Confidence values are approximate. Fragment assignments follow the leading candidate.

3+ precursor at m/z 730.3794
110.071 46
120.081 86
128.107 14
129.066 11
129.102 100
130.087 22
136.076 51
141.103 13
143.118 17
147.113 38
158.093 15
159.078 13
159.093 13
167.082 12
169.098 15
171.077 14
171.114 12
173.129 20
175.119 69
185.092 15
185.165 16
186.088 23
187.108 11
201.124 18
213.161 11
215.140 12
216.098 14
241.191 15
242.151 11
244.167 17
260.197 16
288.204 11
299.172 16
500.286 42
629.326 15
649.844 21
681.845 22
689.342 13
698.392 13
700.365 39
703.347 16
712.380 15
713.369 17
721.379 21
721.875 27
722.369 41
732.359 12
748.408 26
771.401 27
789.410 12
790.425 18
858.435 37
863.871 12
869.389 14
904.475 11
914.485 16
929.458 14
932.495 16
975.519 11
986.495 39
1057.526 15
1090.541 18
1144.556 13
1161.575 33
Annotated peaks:
- y1, 175.119
- y4, 500.286
- y5, 629.326
- y6, 700.365
- y7, 771.401
- y8, 858.435
- y9, 929.458
- y10, 986.495
- y11, 1057.526
- y12, 1144.556
- y15^2, 721.379
- b7, 748.408
- b9, 932.495
- y1-NH3, 158.093
- b2-H2O^2, 120.081
- b9-H2O, 914.485
- int. SAG, 216.098
- y15^2 iso1, 721.875
Peptide call: KQSVFSAPSLSAGASAAEPLDR (99%)
Modifications: none; Molecular formula: C94H153N27O33; Share of listed intensity explained: 37%; Backbone bonds with an ion: 12 of 21; Organism: Homo sapiens; Precursor neutral mass: 2188.116 Da; Residues whose order the peaks leave open: K1-A7, P8-S9, P19-D21

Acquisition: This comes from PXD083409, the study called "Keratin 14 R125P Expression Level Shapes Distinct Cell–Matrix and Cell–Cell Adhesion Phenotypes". This one is from Homo sapiens. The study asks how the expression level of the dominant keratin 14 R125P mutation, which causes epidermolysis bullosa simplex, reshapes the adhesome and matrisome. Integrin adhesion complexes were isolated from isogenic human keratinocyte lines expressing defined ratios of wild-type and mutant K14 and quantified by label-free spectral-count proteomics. Conditions of this sample: material: integrin adhesion complexes from keratinocytes; time: 72 h culture; extract: DTBP-crosslinked integrin adhesion complex isolation, in-gel trypsin digestion. Enzyme used for proteolysis: trypsin. Note that the instrument was Q Exactive HF.